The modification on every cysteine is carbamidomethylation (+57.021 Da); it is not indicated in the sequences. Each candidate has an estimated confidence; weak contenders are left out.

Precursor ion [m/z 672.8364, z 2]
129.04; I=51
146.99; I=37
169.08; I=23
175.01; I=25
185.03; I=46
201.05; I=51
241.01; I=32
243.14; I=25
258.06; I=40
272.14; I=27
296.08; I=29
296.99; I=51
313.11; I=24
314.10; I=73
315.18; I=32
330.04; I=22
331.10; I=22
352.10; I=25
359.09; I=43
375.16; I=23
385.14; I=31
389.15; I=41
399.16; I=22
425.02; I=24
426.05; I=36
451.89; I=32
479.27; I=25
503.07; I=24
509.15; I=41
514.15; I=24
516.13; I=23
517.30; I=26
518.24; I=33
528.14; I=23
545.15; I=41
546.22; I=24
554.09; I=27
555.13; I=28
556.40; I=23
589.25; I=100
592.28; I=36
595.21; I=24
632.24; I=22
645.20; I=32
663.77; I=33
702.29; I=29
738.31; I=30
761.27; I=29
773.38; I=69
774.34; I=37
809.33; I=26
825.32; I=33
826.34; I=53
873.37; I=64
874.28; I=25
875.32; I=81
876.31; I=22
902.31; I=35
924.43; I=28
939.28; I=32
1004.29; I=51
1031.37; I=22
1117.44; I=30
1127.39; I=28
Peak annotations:
129.04  y1-H2O
146.99  y1
169.08  b2-NH3
296.08  b3-H2O
314.10  b3
352.10  y6 2+
389.15  y3
425.02  b4-H2O
451.89  y8 2+
516.13  y9 2+
518.24  y4
554.09  b5-H2O
555.13  b5-NH3
589.25  y5
663.77  parent-H2O 2+
702.29  y6
738.31  b7-H2O
773.38  y7
774.34  y7 isotope
809.33  b8-H2O
902.31  y8
1031.37  y9
Peptide: QGQEEAIAELEK
Match confidence: confident
Other candidates: none
Modifications: none
Formula: C56H93N15O23
Theoretical neutral mass: 1343.6569 Da
Precursor error: +1.0 ppm
Matched intensity: 37%
Cleavages seen: 8 of 11
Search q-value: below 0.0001
Taxon: Trichodesmium erythraeum

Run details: The biological source of the sample is Trichodesmium erythraeum IMS101. Recorded for this sample: strain: IMS101. Proteolytic enzyme: trypsin. Run on Orbitrap Fusion. Fragment masses are of low resolution, good to about 0.5 m/z.